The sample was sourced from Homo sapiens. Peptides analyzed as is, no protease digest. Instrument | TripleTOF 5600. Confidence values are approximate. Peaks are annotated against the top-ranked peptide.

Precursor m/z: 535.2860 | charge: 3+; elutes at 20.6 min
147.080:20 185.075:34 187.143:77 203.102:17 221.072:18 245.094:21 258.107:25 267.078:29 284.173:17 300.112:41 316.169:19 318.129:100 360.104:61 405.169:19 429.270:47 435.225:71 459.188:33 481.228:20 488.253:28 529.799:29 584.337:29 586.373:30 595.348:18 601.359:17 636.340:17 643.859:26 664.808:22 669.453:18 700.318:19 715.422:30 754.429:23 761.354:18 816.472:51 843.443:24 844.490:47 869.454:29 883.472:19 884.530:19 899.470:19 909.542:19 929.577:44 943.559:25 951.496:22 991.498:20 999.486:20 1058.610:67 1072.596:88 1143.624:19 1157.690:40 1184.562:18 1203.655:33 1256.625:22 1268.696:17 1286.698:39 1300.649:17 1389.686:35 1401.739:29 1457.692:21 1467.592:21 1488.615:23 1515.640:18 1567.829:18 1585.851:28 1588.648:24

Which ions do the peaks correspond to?
221.072 y(2) +SD
318.129 y(3) +P
1389.686 y(13)
715.422 b(7)
816.472 b(8) +T
929.577 b(9) +L
1058.610 b(10) +E
529.799 b(10) 2+
1157.690 b(11) +V
1286.698 b(12) +E
643.859 b(12) 2+
300.112 y(3)-H2O
584.337 b(6)-H2O
1268.696 b(12)-H2O
187.143 a(2)
429.270 int. TITL

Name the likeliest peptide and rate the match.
{"TLTGKTITLEVEPSD": "very high, 99%"}

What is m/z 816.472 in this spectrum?
The annotation at m/z 816.472 is b(8), which stands for the first 8 residues (TLTGKTIT), charge 1+.